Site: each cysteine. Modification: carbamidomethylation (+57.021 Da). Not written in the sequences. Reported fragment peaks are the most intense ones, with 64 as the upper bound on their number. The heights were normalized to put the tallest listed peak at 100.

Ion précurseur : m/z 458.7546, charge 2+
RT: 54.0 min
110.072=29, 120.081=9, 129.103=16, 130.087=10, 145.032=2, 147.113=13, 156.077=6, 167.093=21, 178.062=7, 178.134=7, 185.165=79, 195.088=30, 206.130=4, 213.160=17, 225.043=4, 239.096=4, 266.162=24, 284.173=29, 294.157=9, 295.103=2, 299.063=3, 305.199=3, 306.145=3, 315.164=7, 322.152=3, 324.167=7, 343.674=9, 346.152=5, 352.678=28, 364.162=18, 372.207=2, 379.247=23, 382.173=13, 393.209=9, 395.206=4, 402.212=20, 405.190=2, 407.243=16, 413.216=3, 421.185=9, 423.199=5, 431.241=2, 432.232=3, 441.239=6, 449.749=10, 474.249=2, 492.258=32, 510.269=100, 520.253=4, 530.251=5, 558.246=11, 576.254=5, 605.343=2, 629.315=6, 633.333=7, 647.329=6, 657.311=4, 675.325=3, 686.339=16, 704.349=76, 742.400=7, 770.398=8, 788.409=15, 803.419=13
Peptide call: LVGHPEHK
Chance of being right: 0.99
Modifications: none
Chemical formula: C41H65N13O11
Monoisotopic mass: 915.4926 Da
Mass error: +2.2 ppm
From protein: Hsp70-binding protein 1 (HSPBP1, Q9NZL4)
Observed mass: 915.495 Da
Peak assignments:
110.07 immonium H
129.10 y1-H2O
130.09 y1-NH3
147.11 y1
167.09 internal GH-CO
185.17 a2
195.09 internal GH
213.16 b2
266.16 y2-H2O
284.17 y2
294.16 internal VGH
315.16 y5-H2O 2+
324.17 y5 2+
343.67 y6-H2O 2+
346.15 internal HPE-H2O
352.68 y6 2+
364.16 internal HPE
379.25 a4
393.21 y7-H2O 2+
395.21 y3-H2O
402.21 y7 2+
407.24 b4
413.22 y3
421.19 internal GHPE
449.75 prec-H2O 2+
492.26 y4-H2O
510.27 y4
605.34 a6
629.32 y5-H2O
633.33 b6
647.33 y5
686.34 y6-H2O
704.35 y6
742.40 a7
770.40 b7
803.42 y7

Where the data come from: The material is from Homo sapiens. Acquired with HCD fragmentation.